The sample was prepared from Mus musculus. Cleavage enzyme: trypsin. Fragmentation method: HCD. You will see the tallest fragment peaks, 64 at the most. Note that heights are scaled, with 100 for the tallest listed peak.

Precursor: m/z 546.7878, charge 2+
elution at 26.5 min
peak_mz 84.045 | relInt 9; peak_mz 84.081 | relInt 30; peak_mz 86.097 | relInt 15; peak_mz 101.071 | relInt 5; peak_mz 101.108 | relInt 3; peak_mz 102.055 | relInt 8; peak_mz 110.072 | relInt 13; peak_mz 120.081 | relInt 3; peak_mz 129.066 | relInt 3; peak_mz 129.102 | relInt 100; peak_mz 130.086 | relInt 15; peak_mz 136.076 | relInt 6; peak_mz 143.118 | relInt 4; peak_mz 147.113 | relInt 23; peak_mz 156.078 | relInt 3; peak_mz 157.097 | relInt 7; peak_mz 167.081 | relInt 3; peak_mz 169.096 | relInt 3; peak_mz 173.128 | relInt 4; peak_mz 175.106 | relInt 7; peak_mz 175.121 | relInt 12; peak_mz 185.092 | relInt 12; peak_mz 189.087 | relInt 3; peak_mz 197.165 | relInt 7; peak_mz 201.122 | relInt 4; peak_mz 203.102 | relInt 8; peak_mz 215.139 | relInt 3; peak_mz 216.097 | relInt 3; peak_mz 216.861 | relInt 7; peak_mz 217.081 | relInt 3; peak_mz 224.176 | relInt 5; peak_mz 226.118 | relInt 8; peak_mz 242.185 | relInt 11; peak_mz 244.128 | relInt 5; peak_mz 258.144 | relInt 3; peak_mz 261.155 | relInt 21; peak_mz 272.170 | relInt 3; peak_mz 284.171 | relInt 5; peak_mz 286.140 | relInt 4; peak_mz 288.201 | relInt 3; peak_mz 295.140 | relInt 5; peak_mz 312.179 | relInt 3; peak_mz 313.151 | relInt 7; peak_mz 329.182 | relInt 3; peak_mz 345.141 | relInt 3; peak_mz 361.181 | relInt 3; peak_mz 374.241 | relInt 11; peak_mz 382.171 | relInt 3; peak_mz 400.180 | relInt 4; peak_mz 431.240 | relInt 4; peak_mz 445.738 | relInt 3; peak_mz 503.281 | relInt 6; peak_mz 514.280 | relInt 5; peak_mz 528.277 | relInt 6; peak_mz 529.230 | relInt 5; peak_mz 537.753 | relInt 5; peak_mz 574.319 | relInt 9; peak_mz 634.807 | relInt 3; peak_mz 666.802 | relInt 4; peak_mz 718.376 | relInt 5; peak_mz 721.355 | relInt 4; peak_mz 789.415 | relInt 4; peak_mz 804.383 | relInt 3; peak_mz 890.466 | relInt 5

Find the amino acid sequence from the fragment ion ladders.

Neutral mass 1091.561 Da (precursor m/z 546.7878, 2+).

The y ladder begins at 19.018 (water plus a proton) and is read from the C-terminus:
y1 147.113: +128.095 = K
y2 284.171: +137.058 = H
y3 431.240: +147.069 = F
y? 718.376: +287.136 = a gap (could be M + R, or T + W, in either order)
y? 789.415: +71.039 = A
y? 890.466: +101.051 = T
Subtract the last y ion from the whole peptide (MH+): 202.10 = a mass that would fit T + T

So far the sequence reads [gap 202.10]TA[gap 287.136]FHK, with masses in place of the unread parts.

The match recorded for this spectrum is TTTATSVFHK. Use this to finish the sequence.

202.10 = TT (calculated 202.095)
287.136 = TSV (calculated 287.148)
The peptide's calculated mass is 1091.561 Da.

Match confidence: high, 99%
Matched peaks:
129.102,y_1-H2O
84.081,immonium K-NH3
147.113,y_1
130.086,y_1-NH3
110.072,immonium H
185.092,b_2-H2O
203.102,b_2
175.106,a_2
284.171,y_2
890.466,y_8
718.376,y_6
431.240,y_3
286.140,b_3-H2O
789.415,y_7
120.081,immonium F
445.738,y_8++
101.108,immonium K
Probably mixed in: KLPSQSEM[Oxidation]M[Oxidation]AEINK (3+), giving b_2 242.185, y_2 261.155, y_3 374.241, y_4 503.281, y_5 574.319, y_6 721.355